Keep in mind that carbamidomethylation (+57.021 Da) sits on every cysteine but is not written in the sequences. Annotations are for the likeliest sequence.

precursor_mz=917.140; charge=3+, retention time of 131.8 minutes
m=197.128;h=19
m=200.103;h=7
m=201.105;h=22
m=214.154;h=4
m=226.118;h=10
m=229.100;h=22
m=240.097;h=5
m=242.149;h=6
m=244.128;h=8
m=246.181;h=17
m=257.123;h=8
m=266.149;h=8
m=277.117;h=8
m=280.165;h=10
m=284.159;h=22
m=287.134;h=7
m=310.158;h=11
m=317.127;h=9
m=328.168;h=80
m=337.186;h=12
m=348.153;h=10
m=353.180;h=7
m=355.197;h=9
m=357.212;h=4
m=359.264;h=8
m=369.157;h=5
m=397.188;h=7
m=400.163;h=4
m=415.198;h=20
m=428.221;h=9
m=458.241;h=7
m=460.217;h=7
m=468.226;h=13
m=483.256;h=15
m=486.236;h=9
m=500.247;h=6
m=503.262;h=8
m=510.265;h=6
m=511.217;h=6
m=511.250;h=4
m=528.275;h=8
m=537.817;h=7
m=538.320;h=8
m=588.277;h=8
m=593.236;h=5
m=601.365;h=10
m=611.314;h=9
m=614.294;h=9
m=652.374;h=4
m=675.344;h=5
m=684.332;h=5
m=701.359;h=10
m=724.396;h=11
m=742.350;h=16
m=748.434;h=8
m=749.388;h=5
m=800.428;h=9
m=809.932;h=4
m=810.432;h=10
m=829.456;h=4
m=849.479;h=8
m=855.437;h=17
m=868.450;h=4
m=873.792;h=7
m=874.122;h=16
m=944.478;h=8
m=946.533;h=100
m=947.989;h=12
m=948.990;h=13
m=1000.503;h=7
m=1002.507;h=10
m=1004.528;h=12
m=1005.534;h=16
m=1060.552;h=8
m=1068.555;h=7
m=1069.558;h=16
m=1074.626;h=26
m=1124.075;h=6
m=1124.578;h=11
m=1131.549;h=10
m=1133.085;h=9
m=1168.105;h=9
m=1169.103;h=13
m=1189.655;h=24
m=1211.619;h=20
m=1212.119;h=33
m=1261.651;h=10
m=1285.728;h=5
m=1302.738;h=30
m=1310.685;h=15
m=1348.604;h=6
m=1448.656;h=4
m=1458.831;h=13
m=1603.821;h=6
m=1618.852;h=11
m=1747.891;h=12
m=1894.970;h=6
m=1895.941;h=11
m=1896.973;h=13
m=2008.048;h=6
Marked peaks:
246.181	y2
359.264	y3
601.365	y5
748.434	y6
849.479	y7
946.533	y8
1074.626	y9
537.817	y9^2
1189.655	y10
1302.738	y11
1458.831	y13
1618.852	y14
809.932	y14^2
1747.891	y15
1894.970	y16
947.989	y16^2
2008.048	y17
1004.528	y17^2
1068.555	y18^2
1168.105	y20^2
1211.619	y21^2
229.100	b2
328.168	b3
415.198	b4
486.236	b5
614.294	b6
742.350	b7
855.437	b8
1002.507	b9
1131.549	b10
1348.604	b12
1124.075	y19-NH3^2
310.158	b3-H2O
397.188	b4-H2O
468.226	b5-H2O
201.105	a2
458.241	a5
197.128	int. PV
200.103	int. AQ
214.154	int. QL-CO
242.149	int. QL
244.128	int. DK
257.123	int. QQ
266.149	int. PVS-H2O
277.117	int. FE
284.159	int. PVS
287.134	int. SAQ
317.127	int. CGV
355.197	int. PVSA
357.212	int. LDK
460.217	int. PTFN
483.256	int. PVSAQ
503.262	int. FNQL
588.277	int. PTFNQ
611.314	int. PVSAQQ
701.359	int. PTFNQL
538.320	y9^2 13C
1124.578	y19-NH3^2 13C
1212.119	y21^2 13C
Top hit: MPVSAQQLFECGVLDKPTFNQLVK
Assignment confidence: 0.98
Chemical formula: C123H197N31O36S2
Theoretical neutral mass: 2748.3979 Da
Protein match: Desmoplakin b (LOC115591463, A0A671W225)
Protein positions: 3407-3430
Residues whose order the peaks leave open: M1-P2, N20-Q21, V23-K24

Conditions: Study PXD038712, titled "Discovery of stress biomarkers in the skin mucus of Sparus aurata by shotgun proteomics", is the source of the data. The sample was sourced from Sparus aurata. Sample details: material: skin mucus; treatment: hypoxia. Proteins were cut into peptides with trypsin. Measured on Q Exactive.